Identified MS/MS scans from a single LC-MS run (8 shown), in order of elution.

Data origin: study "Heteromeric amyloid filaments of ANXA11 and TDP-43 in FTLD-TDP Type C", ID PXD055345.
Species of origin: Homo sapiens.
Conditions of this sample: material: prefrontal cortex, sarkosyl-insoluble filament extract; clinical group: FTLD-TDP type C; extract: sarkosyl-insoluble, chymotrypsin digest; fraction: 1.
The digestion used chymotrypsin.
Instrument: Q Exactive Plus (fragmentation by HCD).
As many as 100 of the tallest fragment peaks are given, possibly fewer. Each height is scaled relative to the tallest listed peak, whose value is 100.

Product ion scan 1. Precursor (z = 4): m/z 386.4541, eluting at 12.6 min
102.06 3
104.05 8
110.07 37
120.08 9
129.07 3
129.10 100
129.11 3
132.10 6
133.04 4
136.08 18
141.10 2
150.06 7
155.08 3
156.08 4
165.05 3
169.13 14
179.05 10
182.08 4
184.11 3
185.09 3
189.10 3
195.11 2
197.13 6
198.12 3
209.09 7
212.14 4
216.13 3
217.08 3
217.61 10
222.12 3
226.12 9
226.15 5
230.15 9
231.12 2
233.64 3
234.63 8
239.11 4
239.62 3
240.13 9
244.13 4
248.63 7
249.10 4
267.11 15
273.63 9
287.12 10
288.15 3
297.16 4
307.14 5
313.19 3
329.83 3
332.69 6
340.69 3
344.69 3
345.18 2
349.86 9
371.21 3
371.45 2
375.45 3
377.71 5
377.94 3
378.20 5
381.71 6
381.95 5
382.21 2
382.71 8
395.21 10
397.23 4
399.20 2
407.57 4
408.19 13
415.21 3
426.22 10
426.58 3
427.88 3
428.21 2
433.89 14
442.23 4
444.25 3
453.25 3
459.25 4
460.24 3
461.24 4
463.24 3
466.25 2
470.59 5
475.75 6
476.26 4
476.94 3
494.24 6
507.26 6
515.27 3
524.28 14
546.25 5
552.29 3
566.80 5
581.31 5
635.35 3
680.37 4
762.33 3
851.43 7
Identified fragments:
imm(E): 102.06
imm(H): 110.07
imm(C(cam)): 133.04
y1: 179.05
b3-H2O++: 189.10
a2: 239.11
b4-H2O++: 239.62
b4++: 248.63
b2-H2O: 249.10
b2: 267.11
b5-H2O++: 288.15
b5++: 297.16
y2: 307.14
internal-SEK: 345.18
y9+++: 349.86
precursor-H2O++++: 381.95
precursor-H2O++++ 13C: 382.21
y6++: 382.71
b3: 395.21
y3: 408.19
y7++: 426.22
internal-VSEK: 444.25
y8++: 475.75
y4: 507.26
y9-H2O++: 515.27
y9++: 524.28
y5: 635.35
y7: 851.43
Candidate: HEKTPVSEKVTKC(+57.02)
Estimated probability: 99%
PTMs: carbamidomethylation on C13 | Calculated mass: 1541.7872 Da | Mass error: +0.1 ppm | Peptide ends: one end was not made by the enzyme

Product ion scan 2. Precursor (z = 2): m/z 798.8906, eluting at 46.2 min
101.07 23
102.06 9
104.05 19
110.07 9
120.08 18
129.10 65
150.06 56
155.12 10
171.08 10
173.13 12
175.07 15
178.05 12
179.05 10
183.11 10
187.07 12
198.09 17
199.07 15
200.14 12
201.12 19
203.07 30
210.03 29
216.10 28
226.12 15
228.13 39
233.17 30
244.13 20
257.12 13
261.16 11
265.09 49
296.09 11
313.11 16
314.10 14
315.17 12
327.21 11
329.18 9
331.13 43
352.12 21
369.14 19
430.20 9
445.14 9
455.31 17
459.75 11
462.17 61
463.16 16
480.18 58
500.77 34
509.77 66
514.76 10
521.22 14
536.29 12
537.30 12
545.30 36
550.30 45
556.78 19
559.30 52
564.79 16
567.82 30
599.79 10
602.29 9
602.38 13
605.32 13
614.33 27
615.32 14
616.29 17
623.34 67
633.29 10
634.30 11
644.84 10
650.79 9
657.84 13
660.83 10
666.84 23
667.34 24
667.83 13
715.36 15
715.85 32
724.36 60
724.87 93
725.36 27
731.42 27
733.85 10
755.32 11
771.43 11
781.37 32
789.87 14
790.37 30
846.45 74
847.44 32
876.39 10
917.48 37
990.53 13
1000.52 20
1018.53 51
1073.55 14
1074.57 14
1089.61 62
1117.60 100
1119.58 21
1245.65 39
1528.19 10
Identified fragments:
imm(Q): 101.07
imm(E): 102.06
imm(M): 104.05
imm(F): 120.08
y1: 150.06
internal-TV-CO: 173.13
internal-SD-CO: 175.07
internal-TV-H2O: 183.11
internal-DA: 187.07
internal-QS-H2O: 198.09
internal-VQ-CO: 200.14
internal-TV: 201.12
internal-SD: 203.07
internal-QS: 216.10
internal-VQ: 228.13
y2: 265.09
internal-QSD-H2O: 313.11
internal-VQS: 315.17
b3: 327.21
internal-TVQ: 329.18
internal-QSD: 331.13
y3: 352.12
b4: 455.31
y4-H2O: 462.17
y4: 480.18
b9-H2O++: 500.77
b9++: 509.77
b10-H2O++: 550.30
b10++: 559.30
b5: 602.38
b11-H2O++: 614.33
b11++: 623.34
b12-H2O++: 657.84
b12++: 666.84
b12++ 13C: 667.34
b13-H2O++: 715.36
b13-NH3++: 715.85
b13++: 724.36
b13++ 13C: 724.87
b6: 731.42
precursor-H2O++: 789.87
precursor-NH3++: 790.37
b7: 846.45
b8: 917.48
b9-H2O: 1000.52
b9: 1018.53
a10: 1089.61
b10: 1117.60
b11: 1245.65
Candidate: IGRKFEDATVQSDM
Estimated probability: 99%
PTMs: none | Calculated mass: 1595.7614 Da | Mass error: +3.3 ppm | Peptide ends: one end was not made by the enzyme

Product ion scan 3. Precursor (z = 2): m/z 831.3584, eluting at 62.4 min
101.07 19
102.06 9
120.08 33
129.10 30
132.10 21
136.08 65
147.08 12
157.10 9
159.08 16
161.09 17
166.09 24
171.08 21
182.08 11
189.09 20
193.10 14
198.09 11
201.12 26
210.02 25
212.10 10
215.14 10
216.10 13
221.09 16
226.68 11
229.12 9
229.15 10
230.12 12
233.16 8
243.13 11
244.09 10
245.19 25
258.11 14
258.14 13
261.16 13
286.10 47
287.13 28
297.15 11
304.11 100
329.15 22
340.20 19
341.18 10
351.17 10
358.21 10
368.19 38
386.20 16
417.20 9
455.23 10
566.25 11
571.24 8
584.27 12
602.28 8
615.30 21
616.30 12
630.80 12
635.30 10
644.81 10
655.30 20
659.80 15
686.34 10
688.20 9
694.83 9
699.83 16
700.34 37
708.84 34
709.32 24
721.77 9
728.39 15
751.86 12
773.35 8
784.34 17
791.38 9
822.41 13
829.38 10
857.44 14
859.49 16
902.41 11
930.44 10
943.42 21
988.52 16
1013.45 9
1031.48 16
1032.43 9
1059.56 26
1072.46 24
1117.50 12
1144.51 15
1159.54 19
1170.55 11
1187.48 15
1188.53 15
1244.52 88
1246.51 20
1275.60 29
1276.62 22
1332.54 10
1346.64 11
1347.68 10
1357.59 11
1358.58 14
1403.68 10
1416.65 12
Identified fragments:
imm(E): 102.06
imm(F): 120.08
imm(Y): 136.08
a2: 161.09
y1: 166.09
b2-H2O: 171.08
b2: 189.09
internal-ASG-H2O: 198.09
internal-ASG: 216.10
b3-H2O: 286.10
b3: 304.11
y2: 329.15
b4: 417.20
b6-H2O: 571.24
y6: 700.34
y7: 829.38
y8: 943.42
y9: 1072.46
y10: 1187.48
y11: 1244.52
y12: 1357.59
Candidate: TSDLGDENERASGYF via the M+1 peak
Estimated probability: 99%
PTMs: none | Calculated mass: 1659.7013 Da

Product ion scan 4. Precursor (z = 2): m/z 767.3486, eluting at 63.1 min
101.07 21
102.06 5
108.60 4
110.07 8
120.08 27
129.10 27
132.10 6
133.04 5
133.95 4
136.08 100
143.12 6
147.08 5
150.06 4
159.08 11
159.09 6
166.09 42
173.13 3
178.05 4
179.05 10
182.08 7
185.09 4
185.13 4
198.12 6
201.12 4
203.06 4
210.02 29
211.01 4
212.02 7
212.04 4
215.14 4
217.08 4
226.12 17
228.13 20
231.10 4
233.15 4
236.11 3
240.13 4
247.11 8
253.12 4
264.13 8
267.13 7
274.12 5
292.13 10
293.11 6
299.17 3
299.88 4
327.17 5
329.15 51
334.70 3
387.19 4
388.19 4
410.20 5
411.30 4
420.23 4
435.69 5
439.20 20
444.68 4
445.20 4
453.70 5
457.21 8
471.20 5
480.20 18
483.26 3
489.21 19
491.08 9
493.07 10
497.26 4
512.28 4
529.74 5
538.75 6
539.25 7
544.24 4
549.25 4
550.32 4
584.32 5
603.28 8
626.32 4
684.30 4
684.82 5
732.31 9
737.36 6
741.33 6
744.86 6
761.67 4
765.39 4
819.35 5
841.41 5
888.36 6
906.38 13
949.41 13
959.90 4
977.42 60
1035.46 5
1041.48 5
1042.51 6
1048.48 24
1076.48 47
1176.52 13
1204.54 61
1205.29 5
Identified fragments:
imm(Q): 101.07
imm(E): 102.06
imm(F): 120.08
imm(Y): 136.08
internal-SA: 159.08
y1: 166.09
b2: 217.08
internal-VQ: 228.13
internal-TE: 231.10
internal-QY-CO: 264.13
internal-QY: 292.13
internal-AVQ: 299.17
y2: 329.15
y3-H2O: 439.20
b8-H2O++: 444.68
b8++: 453.70
y3: 457.21
b9-H2O++: 480.20
b9++: 489.21
b10-H2O++: 529.74
b10++: 538.75
y4-NH3: 539.25
b5: 603.28
b12++: 684.30
b6: 732.31
b7: 819.35
b8: 906.38
b9: 977.42
a10: 1048.48
b10: 1076.48
b11: 1204.54
Candidate: SERTEESSAVQYF via the M+1 peak
Estimated probability: 99%
PTMs: none | Calculated mass: 1531.6791 Da

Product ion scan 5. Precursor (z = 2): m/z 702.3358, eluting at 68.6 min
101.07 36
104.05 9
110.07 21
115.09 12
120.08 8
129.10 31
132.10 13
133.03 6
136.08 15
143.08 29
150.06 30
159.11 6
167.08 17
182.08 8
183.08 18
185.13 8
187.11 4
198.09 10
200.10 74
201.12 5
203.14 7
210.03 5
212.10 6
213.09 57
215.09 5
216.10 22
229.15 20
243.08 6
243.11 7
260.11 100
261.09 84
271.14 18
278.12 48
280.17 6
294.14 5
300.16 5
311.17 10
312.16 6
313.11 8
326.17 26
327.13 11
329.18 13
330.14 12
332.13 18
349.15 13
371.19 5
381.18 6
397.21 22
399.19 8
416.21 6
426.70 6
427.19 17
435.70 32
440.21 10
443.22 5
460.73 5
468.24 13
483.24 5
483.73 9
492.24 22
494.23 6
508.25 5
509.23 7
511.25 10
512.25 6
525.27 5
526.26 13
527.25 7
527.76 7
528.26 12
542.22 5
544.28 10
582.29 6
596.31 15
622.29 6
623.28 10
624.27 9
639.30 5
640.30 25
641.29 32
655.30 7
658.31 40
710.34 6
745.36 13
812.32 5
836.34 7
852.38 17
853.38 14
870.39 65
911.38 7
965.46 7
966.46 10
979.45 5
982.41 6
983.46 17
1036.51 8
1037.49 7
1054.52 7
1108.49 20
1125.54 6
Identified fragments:
a1: 101.07
imm(M): 104.05
internal-AA-CO: 115.09
internal-AA: 143.08
y1: 150.06
internal-LA: 185.13
b2-H2O: 198.09
internal-AQ: 200.10
internal-SL: 201.12
internal-NP: 212.10
internal-PD: 213.09
b2: 216.10
internal-QN: 243.11
y2-H2O: 260.11
y2-NH3: 261.09
internal-AAQ: 271.14
y2: 278.12
internal-DLA: 300.16
b3-H2O: 311.17
b3-NH3: 312.16
internal-PDL: 326.17
internal-NPD: 327.13
b3: 329.18
internal-SQN: 330.14
y3-NH3: 332.13
y3: 349.15
internal-DLAA: 371.19
internal-PDLA: 397.21
b4-NH3: 399.19
b4: 416.21
internal-LSQN: 443.22
internal-PDLAA: 468.24
b5-H2O: 526.26
b5-NH3: 527.25
b5: 544.28
internal-PDLAAQ: 596.31
b6-H2O: 640.30
b6-NH3: 641.29
b6: 658.31
y7: 745.36
b8-H2O: 852.38
b8-NH3: 853.38
b8: 870.39
b9-H2O: 965.46
b9-NH3: 966.46
b10-H2O: 1036.51
b10-NH3: 1037.49
b10: 1054.52
Candidate: QSLSQNPDLAAQM via the M+1 peak
Estimated probability: 90%
PTMs: none | Calculated mass: 1401.6558 Da

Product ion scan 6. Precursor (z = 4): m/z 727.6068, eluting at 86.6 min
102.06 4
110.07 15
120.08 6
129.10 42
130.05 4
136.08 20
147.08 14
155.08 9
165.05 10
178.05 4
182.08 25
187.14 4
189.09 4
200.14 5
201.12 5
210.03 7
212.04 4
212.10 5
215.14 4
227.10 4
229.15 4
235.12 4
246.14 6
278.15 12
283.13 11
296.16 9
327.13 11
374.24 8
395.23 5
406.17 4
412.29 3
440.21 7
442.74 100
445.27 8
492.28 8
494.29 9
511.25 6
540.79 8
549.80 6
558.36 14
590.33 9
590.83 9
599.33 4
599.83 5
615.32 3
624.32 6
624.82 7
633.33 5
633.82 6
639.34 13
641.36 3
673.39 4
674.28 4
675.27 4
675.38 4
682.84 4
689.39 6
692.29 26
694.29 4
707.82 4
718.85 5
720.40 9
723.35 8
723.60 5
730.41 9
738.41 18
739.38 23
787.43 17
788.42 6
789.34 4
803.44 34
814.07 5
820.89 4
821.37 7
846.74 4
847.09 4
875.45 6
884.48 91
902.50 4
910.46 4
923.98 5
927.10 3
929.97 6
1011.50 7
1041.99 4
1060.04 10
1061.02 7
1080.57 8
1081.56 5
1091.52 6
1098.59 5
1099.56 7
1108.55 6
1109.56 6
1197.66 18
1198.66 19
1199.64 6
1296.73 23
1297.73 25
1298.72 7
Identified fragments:
imm(E): 102.06
imm(Y): 136.08
y1: 182.08
y2: 283.13
b6-H2O: 674.28
b6-NH3: 675.27
b6: 692.29
precursor-NH3++++: 723.35
precursor-NH3++++ 13C: 723.60
y18+++: 739.38
b7: 789.34
b21+++: 846.74
y23+++: 927.10
y15++: 929.97
y16++: 1011.50
b17++: 1041.99
y17++: 1060.04
b18++: 1091.52
y18-H2O++: 1099.56
y18++: 1108.55
Candidate: KMDSTEPPYSQKRYEEIVKEVSTY
Estimated probability: 90%
PTMs: none | Calculated mass: 2906.4008 Da | Mass error: -0.9 ppm | Peptide ends: one end was not made by the enzyme

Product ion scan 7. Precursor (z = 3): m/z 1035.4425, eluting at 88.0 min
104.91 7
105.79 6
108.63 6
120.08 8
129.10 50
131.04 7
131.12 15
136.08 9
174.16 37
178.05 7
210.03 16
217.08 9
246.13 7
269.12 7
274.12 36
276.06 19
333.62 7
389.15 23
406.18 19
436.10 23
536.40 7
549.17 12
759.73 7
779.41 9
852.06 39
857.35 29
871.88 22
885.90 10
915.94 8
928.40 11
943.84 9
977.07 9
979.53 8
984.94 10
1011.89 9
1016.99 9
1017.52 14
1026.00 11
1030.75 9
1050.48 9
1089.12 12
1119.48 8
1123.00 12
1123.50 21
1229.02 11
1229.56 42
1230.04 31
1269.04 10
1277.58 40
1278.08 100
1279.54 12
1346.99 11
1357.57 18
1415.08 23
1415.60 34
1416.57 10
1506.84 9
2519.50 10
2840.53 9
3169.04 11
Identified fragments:
imm(F): 120.08
imm(Y): 136.08
a2: 246.13
b2: 274.12
b3: 389.15
internal-C(+57.02)DC(+57.02): 436.10
b4: 549.17
y7: 857.35
y16++: 928.40
y17++: 984.94
y19++: 1123.00
b19++: 1123.50
y21++: 1229.02
y22-NH3++: 1269.04
y22++: 1277.58
y22++ 13C: 1278.08
y23++: 1357.57
y24++: 1415.08
Candidate: IC(+57.02)DC(+57.02)PPDFELNPTRVGC(+57.02)VDTRSGNC(+57.02)Y via the M+2 peak
Estimated probability: 90%
PTMs: carbamidomethylation on C2, carbamidomethylation on C4, carbamidomethylation on C17 and carbamidomethylation on C25 | Calculated mass: 3101.3100 Da

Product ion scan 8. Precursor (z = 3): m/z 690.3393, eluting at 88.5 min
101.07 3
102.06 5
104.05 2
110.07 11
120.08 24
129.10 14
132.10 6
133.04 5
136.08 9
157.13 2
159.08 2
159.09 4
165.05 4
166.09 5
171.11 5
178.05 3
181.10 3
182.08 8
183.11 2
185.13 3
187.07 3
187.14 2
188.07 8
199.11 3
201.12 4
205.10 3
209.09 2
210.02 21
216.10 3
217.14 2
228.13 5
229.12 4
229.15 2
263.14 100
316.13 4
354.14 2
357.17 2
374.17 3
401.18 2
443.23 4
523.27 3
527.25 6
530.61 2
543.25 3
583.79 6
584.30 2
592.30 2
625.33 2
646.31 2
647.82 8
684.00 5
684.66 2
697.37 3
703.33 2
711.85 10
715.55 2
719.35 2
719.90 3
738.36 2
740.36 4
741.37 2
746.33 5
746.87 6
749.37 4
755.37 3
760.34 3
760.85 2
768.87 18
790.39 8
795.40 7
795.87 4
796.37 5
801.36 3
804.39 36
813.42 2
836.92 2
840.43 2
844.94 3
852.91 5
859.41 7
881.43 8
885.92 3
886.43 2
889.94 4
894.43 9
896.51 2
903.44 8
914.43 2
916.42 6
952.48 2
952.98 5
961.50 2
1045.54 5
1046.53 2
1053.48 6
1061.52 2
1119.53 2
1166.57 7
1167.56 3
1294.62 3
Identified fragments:
imm(Q): 101.07
imm(H): 110.07
imm(F): 120.08
imm(C(cam)): 133.04
y1: 166.09
internal-LG: 171.11
internal-PT-H2O: 181.10
internal-PT: 199.11
internal-TN: 216.10
y2: 263.14
y4-H2O: 443.23
b9++: 527.25
b10++: 583.79
y7: 646.31
b11++: 647.82
precursor-H2O+++: 684.00
b12-NH3++: 703.33
b12++: 711.85
b13++: 740.36
b6: 746.33
b14++: 768.87
b15-NH3++: 795.87
b15-NH3++ 13C: 796.37
b15++: 804.39
b16++: 852.91
b7: 859.41
b17-H2O++: 894.43
b17++: 903.44
b8: 916.42
b9: 1053.48
b10: 1166.57
b11: 1294.62
Candidate: DC(+57.02)RTNVLGHLQQGGAPTPF via the M+1 peak
Estimated probability: 99%
PTMs: carbamidomethylation on C2 | Calculated mass: 2066.9956 Da